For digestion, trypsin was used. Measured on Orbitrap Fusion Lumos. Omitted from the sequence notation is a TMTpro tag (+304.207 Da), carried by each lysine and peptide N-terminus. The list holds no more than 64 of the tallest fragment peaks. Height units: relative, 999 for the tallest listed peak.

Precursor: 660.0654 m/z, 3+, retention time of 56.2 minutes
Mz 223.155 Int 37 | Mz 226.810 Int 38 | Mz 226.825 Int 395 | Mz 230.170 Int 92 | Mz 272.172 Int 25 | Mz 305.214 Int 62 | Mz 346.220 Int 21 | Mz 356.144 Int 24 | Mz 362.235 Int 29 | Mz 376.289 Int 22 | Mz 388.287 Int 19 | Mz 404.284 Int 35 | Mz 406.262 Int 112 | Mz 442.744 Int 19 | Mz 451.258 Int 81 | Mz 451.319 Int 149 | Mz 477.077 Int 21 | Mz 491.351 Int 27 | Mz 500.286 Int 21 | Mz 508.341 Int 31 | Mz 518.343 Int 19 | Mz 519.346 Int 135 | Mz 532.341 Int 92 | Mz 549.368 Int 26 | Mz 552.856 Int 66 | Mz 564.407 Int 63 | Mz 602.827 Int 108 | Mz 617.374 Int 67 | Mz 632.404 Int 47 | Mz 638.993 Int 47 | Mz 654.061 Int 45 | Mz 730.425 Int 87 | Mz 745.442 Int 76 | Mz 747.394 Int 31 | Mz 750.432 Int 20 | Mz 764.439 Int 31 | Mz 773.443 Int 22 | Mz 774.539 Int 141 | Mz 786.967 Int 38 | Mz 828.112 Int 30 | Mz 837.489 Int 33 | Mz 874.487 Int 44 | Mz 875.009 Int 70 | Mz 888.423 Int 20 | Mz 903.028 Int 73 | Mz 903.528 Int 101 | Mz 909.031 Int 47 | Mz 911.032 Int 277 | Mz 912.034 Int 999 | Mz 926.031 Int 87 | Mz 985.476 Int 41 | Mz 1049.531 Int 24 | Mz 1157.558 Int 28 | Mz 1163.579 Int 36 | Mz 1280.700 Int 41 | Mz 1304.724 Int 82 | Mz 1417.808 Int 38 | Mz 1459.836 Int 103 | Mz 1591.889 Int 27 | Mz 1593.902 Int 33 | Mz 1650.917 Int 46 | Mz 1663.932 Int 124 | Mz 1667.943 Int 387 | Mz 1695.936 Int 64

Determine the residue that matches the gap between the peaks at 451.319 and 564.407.
The gap amounts to 113.088; the matching residue is leucine or isoleucine (L/I) at residue mass 113.084.

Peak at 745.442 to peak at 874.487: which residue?
The gap equals 129.045 and corresponds to glutamate (E), which has a residue mass of 129.043.

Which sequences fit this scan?
TLPEESSRPIIK
Posterior probability: 99%

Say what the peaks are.
  305.214 cleaved tag
  356.144 PEE internal
  406.262 b1+
  451.319 y1+
  491.351 a2+
  519.346 b2+
  552.856 y7++
  564.407 y2+
  602.827 b8++
  617.374 y8++
  654.061 parent-H2O+++
  730.425 y10++
  745.442 b4+
  764.439 b11++
  774.539 y4+
  786.967 y11++
  874.487 b5+
  1459.836 y10+

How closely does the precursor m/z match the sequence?
We calculate m/z 660.0658, so the error is -0.6 ppm.

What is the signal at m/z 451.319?
Peak m/z 451.319 -> y1+: the last residue (K), charge 1+.

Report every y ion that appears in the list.
y1, y2, y4, y7, y8, y10 and y11.

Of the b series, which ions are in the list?
b1, b2, b4, b5, b8 and b11.